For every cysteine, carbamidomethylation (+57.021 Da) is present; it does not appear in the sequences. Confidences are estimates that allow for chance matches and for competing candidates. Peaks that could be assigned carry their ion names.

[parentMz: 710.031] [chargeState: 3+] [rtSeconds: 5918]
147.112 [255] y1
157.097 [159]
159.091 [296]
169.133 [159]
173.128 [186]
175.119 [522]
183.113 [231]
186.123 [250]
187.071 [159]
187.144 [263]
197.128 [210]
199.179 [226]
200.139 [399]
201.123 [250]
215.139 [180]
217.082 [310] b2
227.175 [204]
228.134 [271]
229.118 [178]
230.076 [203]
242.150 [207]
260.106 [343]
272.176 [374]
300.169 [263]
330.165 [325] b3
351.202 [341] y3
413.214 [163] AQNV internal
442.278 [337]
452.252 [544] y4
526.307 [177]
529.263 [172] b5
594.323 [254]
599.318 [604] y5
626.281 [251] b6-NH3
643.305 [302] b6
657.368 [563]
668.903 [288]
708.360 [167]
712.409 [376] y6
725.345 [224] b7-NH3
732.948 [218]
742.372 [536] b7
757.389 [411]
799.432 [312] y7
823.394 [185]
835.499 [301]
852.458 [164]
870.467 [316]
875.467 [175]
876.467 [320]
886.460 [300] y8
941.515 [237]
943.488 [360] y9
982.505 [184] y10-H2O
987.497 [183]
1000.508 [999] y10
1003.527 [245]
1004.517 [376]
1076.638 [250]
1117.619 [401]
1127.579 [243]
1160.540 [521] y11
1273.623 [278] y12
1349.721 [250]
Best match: TDLAQNVLLCGGSSLFTGFK
Conf.: 0.99
Modifications: only the fixed ones
Calculated monoisotopic mass: 2127.0670 Da
Bonds covered: 16 of 19
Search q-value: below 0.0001
Residues whose order the peaks leave open: T1-D2, A4-Q5, G18-F19

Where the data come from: The specimen is from Ovis aries. Proteins were subjected to digestion with trypsin. Recorded on Q Exactive Plus.